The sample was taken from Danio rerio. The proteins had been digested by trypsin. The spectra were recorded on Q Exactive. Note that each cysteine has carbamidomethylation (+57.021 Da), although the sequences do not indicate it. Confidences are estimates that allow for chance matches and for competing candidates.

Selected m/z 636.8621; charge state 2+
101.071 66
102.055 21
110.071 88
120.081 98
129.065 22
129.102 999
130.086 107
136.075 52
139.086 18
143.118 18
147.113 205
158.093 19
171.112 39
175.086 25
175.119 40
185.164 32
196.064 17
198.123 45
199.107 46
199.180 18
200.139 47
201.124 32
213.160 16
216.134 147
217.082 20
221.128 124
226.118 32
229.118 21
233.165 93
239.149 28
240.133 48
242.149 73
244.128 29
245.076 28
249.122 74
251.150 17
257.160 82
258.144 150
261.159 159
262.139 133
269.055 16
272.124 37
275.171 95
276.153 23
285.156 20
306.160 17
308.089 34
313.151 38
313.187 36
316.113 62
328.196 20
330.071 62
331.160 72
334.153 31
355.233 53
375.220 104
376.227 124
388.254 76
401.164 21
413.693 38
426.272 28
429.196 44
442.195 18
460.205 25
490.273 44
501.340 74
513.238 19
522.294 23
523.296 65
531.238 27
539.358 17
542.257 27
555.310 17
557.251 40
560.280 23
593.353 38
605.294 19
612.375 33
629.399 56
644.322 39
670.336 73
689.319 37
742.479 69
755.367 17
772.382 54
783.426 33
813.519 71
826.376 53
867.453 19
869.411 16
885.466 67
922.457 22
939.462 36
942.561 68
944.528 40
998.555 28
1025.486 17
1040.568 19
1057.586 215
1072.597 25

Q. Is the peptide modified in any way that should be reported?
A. No, nothing to report.

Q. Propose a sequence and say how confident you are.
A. SKDEALQLIQK, 0.99

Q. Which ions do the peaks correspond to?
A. 147.113 y1, 275.171 y2, 388.254 y3, 501.340 y4, 629.399 y5, 742.479 y6, 813.519 y7, 942.561 y8, 1057.586 y9, 216.134 b2, 331.160 b3, 460.205 b4, 531.238 b5, 644.322 b6, 772.382 b7, 885.466 b8, 998.555 b9, 129.102 y1-H2O, 130.086 y1-NH3, 257.160 y2-H2O, 258.144 y2-NH3, 612.375 y5-NH3, 1040.568 y9-NH3, 198.123 b2-H2O, 199.107 b2-NH3, 313.151 b3-H2O, 442.195 b4-H2O, 867.453 b8-H2O, 313.187 ALQ internal, 316.113 DEA internal, 355.233 LQL internal, 426.272 ALQL internal, 429.196 DEAL internal, 101.071 Imm-Q, 102.055 Imm-E

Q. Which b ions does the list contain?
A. b2, b3, b4, b5, b6, b7, b8 and b9.

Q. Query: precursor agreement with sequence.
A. With a calculated m/z of 636.8615, the error comes to +0.9 ppm.

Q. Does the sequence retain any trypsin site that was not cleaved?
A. The sequence shows 1: after K2.

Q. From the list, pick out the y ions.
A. y1, y2, y3, y4, y5, y6, y7, y8 and y9.